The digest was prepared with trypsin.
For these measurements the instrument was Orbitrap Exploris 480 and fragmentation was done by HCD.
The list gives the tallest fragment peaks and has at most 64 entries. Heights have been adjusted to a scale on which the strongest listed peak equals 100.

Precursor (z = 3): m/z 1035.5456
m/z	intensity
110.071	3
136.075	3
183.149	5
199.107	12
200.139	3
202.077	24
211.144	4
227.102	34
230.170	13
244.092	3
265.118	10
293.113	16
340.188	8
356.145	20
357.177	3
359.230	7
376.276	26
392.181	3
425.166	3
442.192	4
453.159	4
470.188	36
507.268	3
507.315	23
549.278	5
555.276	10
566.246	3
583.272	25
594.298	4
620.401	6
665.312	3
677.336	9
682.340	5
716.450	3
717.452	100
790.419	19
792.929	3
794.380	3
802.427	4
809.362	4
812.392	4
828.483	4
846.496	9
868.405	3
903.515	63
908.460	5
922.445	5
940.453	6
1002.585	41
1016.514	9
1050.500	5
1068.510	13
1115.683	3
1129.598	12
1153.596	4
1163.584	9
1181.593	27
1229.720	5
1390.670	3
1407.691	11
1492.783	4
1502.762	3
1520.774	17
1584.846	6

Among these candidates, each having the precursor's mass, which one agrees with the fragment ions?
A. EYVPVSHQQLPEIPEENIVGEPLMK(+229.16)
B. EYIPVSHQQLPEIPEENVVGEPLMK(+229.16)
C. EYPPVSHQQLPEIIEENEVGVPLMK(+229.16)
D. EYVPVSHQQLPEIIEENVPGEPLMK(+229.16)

A, peptide EYVPVSHQQLPEIPEENIVGEPLMK(+229.16). Tally of matched b and y ions: 19 for A, 9 for B, 6 for C and 17 for D.

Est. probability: 99%
Peak labels:
110.071,imm H
136.075,imm Y
183.149,internal LP-CO
199.107,internal PE-CO
211.144,internal LP
227.102,internal PE
230.170,cleaved tag
244.092,internal EN
265.118,a2+
293.113,b2+
340.188,internal LPE
356.145,internal PEE
357.177,internal ENI
359.230,y4++
376.276,y1+
392.181,b3+
470.188,internal PEEN
507.268,internal HQQL
507.315,y2+
549.278,internal PVSHQ
583.272,internal PEENI
620.401,y3+
677.336,internal PVSHQQ
682.340,internal PEENIV
717.452,y4+
792.929,y12++
794.380,b7-H2O+
812.392,b7+
828.483,y5-H2O+
846.496,y5+
903.515,y6+
922.445,b8-H2O+
940.453,b8+
1002.585,y7+
1050.500,b9-H2O+
1068.510,b9+
1153.596,a10+
1163.584,b10-H2O+
1181.593,b10+
1229.720,y9+
1390.670,b12-NH3+
1407.691,b12+
1492.783,a13+
1502.762,b13-H2O+
1520.774,b13+
1584.846,y12+